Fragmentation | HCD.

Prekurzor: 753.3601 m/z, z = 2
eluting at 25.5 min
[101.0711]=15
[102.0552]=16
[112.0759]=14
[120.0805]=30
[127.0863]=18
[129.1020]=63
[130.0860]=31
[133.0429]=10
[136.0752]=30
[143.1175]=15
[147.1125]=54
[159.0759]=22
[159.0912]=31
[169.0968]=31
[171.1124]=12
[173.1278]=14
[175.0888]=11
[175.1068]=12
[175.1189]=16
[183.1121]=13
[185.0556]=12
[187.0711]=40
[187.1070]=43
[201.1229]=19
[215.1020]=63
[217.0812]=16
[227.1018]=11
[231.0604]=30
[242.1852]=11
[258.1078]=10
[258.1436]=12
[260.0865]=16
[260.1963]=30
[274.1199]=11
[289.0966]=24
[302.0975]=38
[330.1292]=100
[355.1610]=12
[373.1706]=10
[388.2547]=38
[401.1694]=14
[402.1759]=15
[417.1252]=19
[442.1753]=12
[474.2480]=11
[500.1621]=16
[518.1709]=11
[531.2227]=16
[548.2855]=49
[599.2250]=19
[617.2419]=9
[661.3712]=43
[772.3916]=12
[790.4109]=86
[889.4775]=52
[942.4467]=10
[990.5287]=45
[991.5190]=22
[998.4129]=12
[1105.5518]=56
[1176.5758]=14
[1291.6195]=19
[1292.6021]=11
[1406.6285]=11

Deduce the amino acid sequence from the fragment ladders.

The neutral mass calculated from the precursor m/z 753.3601 and charge 2+ is 1504.706 Da.

y series, reading in from the C-terminus, initial value water plus a proton (19.018):
y1 147.1125: +128.0947 = K
y2 260.1963: +113.0838 = L/I
y ion 388.2547: +128.0584 = a gap (could be Q, or A + G, in either order)
y ion 548.2855: +160.0308 = C(+57.02)
y ion 661.3712: +113.0857 = L/I
y ion 790.4109: +129.0397 = E
y ion 889.4775: +99.0666 = V
y ion 990.5287: +101.0512 = T
y ion 1105.5518: +115.0231 = D
y ion 1291.6195: +186.0677 = a gap (could be W, or A + D, or E + G, in either order)
y ion 1406.6285: +115.0090 = D
Final y -> MH+: 99.08 = V

b series, reading in from the N-terminus, initial value a proton (1.007):
b2 215.1020: +214.0947 = a gap (could be D + V, in either order)
b3 330.1292: +115.0272 = D
b4 401.1694: +71.0402 = A
b6 617.2419: +216.0725 = a gap (could be D + T, or E + S, in either order)

Combined: VDDADTVELC[Carbamidomethyl]<128.0584>LK. These steps give only the mass of each gap. I and L are not distinguished.

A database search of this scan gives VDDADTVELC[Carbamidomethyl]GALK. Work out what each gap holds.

GA weighs 128.059, for the gap of 128.0584.
Its calculated mass is 1504.708 Da, and the precursor gives 1504.706.

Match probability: 99%
Assigned peaks:
ion	m/z
b3+	330.1292
y7+	790.4109
b2+	215.1020
y1-H2O+	129.1020
y10+	1105.5518
y1+	147.1125
y8+	889.4775
y5+	548.2855
y9+	990.5287
a2+	187.1070
y6+	661.3712
internal-DA	187.0711
internal-DDA	302.0975
y4+	388.2547
y1-NH3+	130.0860
y2+	260.1963
internal-DD	231.0604
internal-C[Carbamidomethyl]GA	289.0966
internal-DA-CO	159.0759
b6-H2O+	599.2250
internal-TV	201.1229
y12+	1291.6195
internal-DDAD	417.1252
E immonium	102.0552
internal-DT	217.0812
b4+	401.1694
internal-TV-CO	173.1278
internal-TV-H2O	183.1121
y7-H2O+	772.3916
internal-LC[Carbamidomethyl]	274.1199
y2-H2O+	242.1852
y13+	1406.6285
a4+	373.1706
C(cam) immonium	133.0429
b6+	617.2419